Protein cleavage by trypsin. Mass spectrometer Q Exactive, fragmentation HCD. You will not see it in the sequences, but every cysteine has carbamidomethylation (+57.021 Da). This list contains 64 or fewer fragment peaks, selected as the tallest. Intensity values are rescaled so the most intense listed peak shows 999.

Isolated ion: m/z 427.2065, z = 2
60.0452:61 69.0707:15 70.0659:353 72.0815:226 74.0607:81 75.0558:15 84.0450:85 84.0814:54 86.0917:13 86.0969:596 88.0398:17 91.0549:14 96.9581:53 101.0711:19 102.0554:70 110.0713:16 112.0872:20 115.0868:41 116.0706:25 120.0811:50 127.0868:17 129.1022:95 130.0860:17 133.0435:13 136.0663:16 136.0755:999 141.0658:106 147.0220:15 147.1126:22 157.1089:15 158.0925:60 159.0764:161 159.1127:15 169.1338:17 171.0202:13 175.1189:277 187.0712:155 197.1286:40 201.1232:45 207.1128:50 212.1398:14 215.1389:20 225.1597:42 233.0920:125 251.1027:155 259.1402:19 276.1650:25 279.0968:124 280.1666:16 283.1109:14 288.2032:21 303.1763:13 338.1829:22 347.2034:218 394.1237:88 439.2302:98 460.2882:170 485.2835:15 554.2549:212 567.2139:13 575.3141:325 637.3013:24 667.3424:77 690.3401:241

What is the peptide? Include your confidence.
YDDIATR, 0.99

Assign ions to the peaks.
y1 = 175.12, y2 = 276.17, y3 = 347.20, y4 = 460.29, y5 = 575.31, y6 = 690.34, b2 = 279.10, b3 = 394.12, y1-H2O = 157.11, y1-NH3 = 158.09, y2-NH3 = 259.14, a2 = 251.10, imm T = 74.06, imm L/I = 86.10, imm D = 88.04, imm R-NH3 = 112.09, imm Y = 136.08